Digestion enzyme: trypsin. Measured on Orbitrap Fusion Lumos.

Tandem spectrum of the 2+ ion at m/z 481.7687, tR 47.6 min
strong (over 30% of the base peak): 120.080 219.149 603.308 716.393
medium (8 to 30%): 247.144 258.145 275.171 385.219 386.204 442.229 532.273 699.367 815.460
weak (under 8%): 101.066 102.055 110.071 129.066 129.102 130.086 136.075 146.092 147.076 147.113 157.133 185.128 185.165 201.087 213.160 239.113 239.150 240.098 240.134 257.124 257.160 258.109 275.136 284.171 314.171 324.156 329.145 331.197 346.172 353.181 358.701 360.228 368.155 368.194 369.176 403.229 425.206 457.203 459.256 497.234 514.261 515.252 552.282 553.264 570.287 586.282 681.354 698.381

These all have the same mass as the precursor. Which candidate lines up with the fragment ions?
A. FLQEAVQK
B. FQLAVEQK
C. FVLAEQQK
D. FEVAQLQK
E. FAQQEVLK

Option C, FVLAEQQK. How many b and y ions match? 3 for A, 3 for B, 10 for C, 3 for D and 2 for E.

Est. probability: 0.99
Fragment matches: 716.393 y6 | 219.149 a2 | 120.080 F immonium | 603.308 y5 | 247.144 b2 | 532.273 y4 | 386.204 y3-17 | 815.460 y7 | 275.171 y2 | 258.145 y2-17 | 385.219 y3-18 | 442.229 int(LAEQ) | 699.367 y6-17 | 403.229 y3 | 514.261 y4-18 | 240.098 int(EQ-18) | 185.128 int(LA) | 257.160 y2-18 | 129.102 y1-18 | 258.109 int(EQ) | 257.124 int(QQ) | 329.145 int(AEQ) | 314.171 int(LAE) | 586.282 y5-17 | 147.113 y1 | 157.133 int(LA-28) | 201.087 int(AE) | 185.165 int(VL-28) | 457.203 int(AEQQ) | 130.086 y1-17 | 360.228 b3 | 213.160 int(VL) | 358.701 y6(2+) | 698.381 y6-18 | 102.055 E immonium